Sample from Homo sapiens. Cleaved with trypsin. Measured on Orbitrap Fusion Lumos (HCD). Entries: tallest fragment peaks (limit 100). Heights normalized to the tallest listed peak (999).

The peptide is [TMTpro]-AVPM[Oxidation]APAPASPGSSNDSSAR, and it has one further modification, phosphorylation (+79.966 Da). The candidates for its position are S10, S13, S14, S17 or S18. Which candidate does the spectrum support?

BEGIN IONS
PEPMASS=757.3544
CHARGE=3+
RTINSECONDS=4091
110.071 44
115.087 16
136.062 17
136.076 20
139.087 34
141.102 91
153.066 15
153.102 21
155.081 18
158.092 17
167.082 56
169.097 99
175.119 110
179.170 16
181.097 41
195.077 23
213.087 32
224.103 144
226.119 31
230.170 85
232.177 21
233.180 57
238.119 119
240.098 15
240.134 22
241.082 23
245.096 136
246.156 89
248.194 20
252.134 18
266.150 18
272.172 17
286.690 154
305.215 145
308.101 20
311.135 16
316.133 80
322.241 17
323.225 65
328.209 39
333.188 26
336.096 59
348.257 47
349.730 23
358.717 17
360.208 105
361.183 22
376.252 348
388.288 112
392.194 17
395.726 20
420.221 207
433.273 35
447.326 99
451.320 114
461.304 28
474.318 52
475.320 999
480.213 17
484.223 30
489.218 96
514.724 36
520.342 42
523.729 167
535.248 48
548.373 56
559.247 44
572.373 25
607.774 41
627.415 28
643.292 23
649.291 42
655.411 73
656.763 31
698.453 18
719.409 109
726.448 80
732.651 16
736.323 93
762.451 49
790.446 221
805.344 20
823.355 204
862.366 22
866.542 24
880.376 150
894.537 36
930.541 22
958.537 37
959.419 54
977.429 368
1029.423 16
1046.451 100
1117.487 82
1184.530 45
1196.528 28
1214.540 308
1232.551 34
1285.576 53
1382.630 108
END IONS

S10 is the modified position, so the peptide reads [TMTpro]-AVPM[Oxidation]APAPAS[Phospho]PGSSNDSSAR. Compatible with y(8) at 823.355, y(9) at 880.376 and y(10) at 977.429: S10. Not compatible: S13. A fit to y(8) at 823.355, y(9) at 880.376 and y(10) at 977.429 is obtained with S10 and not with S14. When tested against y(4) at 420.221, y(8) at 823.355 and y(10) at 977.429, the placement at S10 holds and the placement at S17 does not.

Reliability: 0.99
Annotation: 175.12 y(1) +R, 246.16 y(2) +A, 333.19 y(3) +S, 420.22 y(4) +S, 535.25 y(5) +D, 649.29 y(6) +N, 736.32 y(7) +S, 823.36 y(8) +S, 880.38 y(9) +G, 977.43 y(10) +P, 489.22 y(10)²⁺, 656.76 y(13)²⁺ +PAS[Phospho], 376.25 b(1) +[TMTpro]-A, 475.32 b(2) +V, 572.37 b(3) +P, 719.41 b(4) +M[Oxidation], 790.45 b(5) +A, 958.54 b(7) +PA, 158.09 y(1)-NH3, 805.34 y(8)-H2O, 862.37 y(9)-H2O, 959.42 y(10)-H2O, 480.21 y(10)-H2O²⁺, 1046.45 y(11)-H3PO4, 523.73 y(11)-H3PO4²⁺, 1117.49 y(12)-H3PO4, 559.25 y(12)-H3PO4²⁺, 1214.54 y(13)-H3PO4, 607.77 y(13)-H3PO4²⁺, 1285.58 y(14)-H3PO4, 643.29 y(14)-H3PO4²⁺, 1382.63 y(15)-H3PO4, 655.41 b(4)-CH4SO, 726.45 b(5)-CH4SO, 894.54 b(7)-CH4SO, 348.26 a(1), 447.33 a(2), 762.45 a(5), 930.54 a(7), 141.10 internal AP-CO, 155.08 internal PG, 169.10 internal AP, 240.13 internal APA, 245.10 internal PM[Oxidation], 266.15 internal PAP, 316.13 internal PM[Oxidation]A, 336.10 internal PAS[Phospho], 484.22 internal PM[Oxidation]APA, 305.22 tag ion